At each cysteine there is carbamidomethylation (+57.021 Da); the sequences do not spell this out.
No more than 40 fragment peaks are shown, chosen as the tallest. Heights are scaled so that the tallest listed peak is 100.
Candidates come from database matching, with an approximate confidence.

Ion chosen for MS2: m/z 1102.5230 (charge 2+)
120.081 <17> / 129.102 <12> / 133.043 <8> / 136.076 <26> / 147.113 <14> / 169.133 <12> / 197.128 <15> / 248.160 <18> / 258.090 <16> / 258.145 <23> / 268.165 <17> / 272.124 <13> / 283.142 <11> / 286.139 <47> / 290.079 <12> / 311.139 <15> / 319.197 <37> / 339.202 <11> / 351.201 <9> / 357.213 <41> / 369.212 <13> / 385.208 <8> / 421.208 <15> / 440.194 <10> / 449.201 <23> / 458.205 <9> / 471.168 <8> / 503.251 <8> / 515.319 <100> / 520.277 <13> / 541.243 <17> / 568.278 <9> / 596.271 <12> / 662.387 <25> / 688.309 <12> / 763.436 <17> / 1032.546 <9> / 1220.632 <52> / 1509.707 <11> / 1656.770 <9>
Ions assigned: imm F 120.08, y1-H2O 129.10, imm C(cam) 133.04, imm Y 136.08, y1 147.11, internal PV-CO 169.13, internal PV 197.13, y2 248.16, internal PC 258.09, internal PVA 268.17, b3 272.12, internal YF-CO 283.14, internal N[Deamidated]GI 286.14, internal CE 290.08, internal YF 311.14, y3 319.20, a4 357.21, internal PVAT 369.21, b4 385.21, internal N[Deamidated]GIY 449.20, internal PCSL 458.21, internal YFC 471.17, y5 515.32, y6 662.39, y7 763.44, y11 1220.63, y13 1509.71, y14 1656.77
Proposed peptides:
- VN[Deamidated]GIYFCEPCSLTFPVATK (probable)
Modified residues: deamidation on N2 | Formula: C100H150N22O30S2 | Theoretical neutral mass: 2203.0330 Da | Precursor mass error: -0.7 ppm | Bonds covered: 11 of 18 | Neutral mass: 2203.031 Da

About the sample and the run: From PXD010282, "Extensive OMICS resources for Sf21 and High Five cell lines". The study's record names Spodoptera frugiperda and Trichoplusia ni. Recorded for this sample: strain: Sf21; material: cells; extract: tryptic peptides, high pH reversed-phase prefractionated; method: MaxQuant Andromeda peak list, HCD FTMS. Protein cleavage by trypsin. The software merged each recognised isotope cluster into one peak at charge 1.